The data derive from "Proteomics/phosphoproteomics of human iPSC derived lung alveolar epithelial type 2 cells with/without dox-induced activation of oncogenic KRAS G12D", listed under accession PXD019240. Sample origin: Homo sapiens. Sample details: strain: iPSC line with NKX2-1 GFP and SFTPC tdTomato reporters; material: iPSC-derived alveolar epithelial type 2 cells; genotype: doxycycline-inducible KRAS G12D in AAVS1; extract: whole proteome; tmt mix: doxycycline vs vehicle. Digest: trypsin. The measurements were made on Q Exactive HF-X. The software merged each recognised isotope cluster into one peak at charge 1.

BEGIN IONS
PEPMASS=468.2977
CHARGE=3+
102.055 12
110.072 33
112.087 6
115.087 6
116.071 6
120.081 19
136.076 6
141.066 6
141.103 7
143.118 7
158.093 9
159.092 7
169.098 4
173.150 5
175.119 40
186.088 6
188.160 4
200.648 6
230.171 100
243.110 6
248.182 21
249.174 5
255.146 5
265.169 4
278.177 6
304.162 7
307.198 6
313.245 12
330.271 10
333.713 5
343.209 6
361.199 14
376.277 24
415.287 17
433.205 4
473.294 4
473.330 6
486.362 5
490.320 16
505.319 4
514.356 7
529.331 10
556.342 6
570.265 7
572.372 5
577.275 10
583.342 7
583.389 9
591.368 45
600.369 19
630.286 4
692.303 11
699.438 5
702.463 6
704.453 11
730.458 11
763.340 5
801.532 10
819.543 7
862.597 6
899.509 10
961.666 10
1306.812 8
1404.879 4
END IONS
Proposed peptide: ANGK[+229.1629]VITNK[+229.1629]
Match probability: 0.99
PTMs: a TMT 6/10/11-plex tag on K4 and a TMT 6/10/11-plex tag on K9; Mass error: +0.2 ppm; Share of listed intensity explained: 39%; Cleavages seen: 7 of 8; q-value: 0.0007; From protein: Microfibrillar-associated protein 1 (MFAP1, P55081); Species: Homo sapiens; Observed mass: 1401.871 Da; Order taken from the database: A1-N2
Peak assignments: 376.277 y1, 490.320 y2, 591.368 y3, 704.453 y4, 186.088 b2, 243.110 b3, 600.369 b4, 699.438 b5, 473.294 y2-NH3, 583.342 b4-NH3, 158.093 a2, 572.372 a4, 514.356 GK[+229.1629]V internal, 529.331 NGK[+229.1629] internal, 230.171 cleaved tag